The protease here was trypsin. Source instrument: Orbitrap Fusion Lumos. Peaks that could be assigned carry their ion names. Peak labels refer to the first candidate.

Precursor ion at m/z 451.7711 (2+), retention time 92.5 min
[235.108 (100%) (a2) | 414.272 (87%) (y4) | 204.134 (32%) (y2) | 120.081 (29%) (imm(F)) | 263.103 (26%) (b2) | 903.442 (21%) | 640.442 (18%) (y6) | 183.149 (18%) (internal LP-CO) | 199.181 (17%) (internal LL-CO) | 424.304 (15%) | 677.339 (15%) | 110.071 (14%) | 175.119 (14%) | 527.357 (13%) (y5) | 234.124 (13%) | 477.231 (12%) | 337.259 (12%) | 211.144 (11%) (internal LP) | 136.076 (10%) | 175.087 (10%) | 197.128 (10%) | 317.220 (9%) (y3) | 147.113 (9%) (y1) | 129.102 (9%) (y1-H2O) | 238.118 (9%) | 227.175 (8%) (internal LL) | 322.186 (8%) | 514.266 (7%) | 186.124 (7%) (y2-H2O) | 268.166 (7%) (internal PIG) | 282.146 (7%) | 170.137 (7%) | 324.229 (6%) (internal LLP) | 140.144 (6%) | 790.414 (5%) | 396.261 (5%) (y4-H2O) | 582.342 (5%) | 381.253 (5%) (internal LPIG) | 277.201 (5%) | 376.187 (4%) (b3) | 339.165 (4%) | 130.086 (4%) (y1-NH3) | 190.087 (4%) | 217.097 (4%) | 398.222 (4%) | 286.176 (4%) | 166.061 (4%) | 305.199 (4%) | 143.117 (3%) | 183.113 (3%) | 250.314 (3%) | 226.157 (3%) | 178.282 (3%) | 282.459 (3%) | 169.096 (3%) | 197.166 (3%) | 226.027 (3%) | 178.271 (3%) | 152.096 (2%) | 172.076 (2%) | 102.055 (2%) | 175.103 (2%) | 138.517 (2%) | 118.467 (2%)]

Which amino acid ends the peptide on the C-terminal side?
It is lysine (K).

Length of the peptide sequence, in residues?
It contains 8 residues.

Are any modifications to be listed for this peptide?
Nope.

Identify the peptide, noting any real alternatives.
DFLLPIGK
Certainty: high
Other contenders: -

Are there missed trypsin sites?
No, none.

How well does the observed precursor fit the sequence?
Theoretical m/z 451.7709; mass error +0.4 ppm.